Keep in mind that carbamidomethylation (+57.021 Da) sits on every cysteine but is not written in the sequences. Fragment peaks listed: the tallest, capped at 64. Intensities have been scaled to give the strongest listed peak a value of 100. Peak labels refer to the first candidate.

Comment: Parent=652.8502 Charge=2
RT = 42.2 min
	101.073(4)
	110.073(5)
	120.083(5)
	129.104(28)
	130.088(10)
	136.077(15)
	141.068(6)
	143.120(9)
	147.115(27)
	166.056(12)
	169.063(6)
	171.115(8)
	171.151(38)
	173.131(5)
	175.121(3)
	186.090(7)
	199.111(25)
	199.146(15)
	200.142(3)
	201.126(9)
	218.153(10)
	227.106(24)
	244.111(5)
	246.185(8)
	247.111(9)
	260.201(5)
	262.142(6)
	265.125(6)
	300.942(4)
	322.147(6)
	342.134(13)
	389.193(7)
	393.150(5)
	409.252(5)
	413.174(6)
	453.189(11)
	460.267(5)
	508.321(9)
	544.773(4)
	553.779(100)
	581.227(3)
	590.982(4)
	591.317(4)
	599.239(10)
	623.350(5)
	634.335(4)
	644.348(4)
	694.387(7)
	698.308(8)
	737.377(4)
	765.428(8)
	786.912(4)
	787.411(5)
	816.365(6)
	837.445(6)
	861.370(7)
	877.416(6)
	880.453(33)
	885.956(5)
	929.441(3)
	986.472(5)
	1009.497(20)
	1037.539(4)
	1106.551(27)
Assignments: 147.115: y1 +K | 246.185: y2 +V | 409.252: y3 +Y | 508.321: y4 +V | 623.350: y5 +D | 694.387: y6 +A | 765.428: y7 +A | 880.453: y8 +D | 1009.497: y9 +E | 1106.551: y10 +P | 553.779: y10(2+) | 199.146: b2 +VV | 129.104: y1-H2O | 130.088: y1-NH3 | 544.773: y10-H2O(2+) | 171.151: a2 | 199.111: internal PE-CO | 227.106: internal PE | 342.134: internal PED | 413.174: internal PEDA | 599.239: internal PEDAAD | 136.077: immonium Y
Suggested sequence: VVPEDAADVYVK 0.99
Modifications: none | Elemental formula: C59H93N13O20 | Theoretical neutral mass: 1303.6660 Da | Share of listed intensity explained: 65% | Cleavages seen: 10 of 11 | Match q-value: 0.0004 | Source protein: Cysteine synthase (cysK, A0AAW9JW30) | Location: 23-34 | Organism: Carnobacterium maltaromaticum | Order not fixed by the main ion series: none

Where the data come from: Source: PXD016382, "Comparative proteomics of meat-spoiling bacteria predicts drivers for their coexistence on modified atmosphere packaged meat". Sample conditions: material: bacterial cells; medium: meat simulation medium; time: exponential growth phase. Digestion was done with trypsin. These are HCD spectra acquired on Q Exactive HF-X.